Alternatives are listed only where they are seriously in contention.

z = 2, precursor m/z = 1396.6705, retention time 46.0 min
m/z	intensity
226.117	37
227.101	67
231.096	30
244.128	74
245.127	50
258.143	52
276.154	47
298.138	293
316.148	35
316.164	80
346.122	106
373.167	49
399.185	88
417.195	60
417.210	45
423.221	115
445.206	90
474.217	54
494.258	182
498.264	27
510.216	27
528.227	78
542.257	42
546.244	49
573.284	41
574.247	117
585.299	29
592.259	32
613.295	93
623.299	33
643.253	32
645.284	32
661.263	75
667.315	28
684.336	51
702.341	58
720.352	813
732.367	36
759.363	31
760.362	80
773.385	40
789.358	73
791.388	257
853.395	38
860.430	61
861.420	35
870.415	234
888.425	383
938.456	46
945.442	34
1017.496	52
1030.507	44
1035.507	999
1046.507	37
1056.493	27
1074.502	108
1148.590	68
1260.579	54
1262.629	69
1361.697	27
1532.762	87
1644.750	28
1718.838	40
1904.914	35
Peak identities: y2 (276.154); y3 (423.221); y4 (494.258); y5 (623.299); y6 (720.352); y7 (791.388); y8 (938.456); y9 (1035.507); y10 (1148.590); y11 (1262.629); y12 (1361.697); y14 (1532.762); y15 (1718.838); y16 (1904.914); b3 (316.148); b4 (417.195); b6 (661.263); b7 (789.358); b8 (888.425); b9 (1074.502); b10 (1260.579); b14 (1644.750); y2-H2O (258.143); y6-H2O (702.341); y7-H2O (773.385); y9-H2O (1017.496); b3-H2O (298.138); b4-H2O (399.185); b5-H2O (528.227); b6-H2O (643.253); b8-H2O (870.415); b9-H2O (1056.493); a8 (860.430); a9 (1046.507); internal PE (227.101); internal TE (231.096); internal DK (244.128); internal PF (245.127); internal PFA (316.164); internal TED (346.122); internal EDK (373.167); internal FAPE (445.206); internal TEDK (474.217); internal PFAPE (542.257); internal PEAFE (574.247); internal PFAPEA (613.295)
Best hit: DSITEDKVWWGNVNIPFAPEAFEK (secure, 99%)
Elemental formula: C130H186N30O39 | Calculated monoisotopic mass: 2791.3493 Da | Error: -8.2 ppm | Bond coverage: 18 of 23 | From protein: Phosphoenolpyruvate carboxykinase (ATP) (pckA, A5FK68) | Taxon: Flavobacterium johnsoniae | Observed mass: 2791.326 Da | Stretches of unproven order: D1-I3, E5-D6, G11-N12, E23-K24

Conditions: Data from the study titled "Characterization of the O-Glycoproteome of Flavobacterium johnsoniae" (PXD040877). Organism: Flavobacterium johnsoniae UW101. The sample was digested using trypsin. The peptides were measured on Orbitrap Fusion Lumos.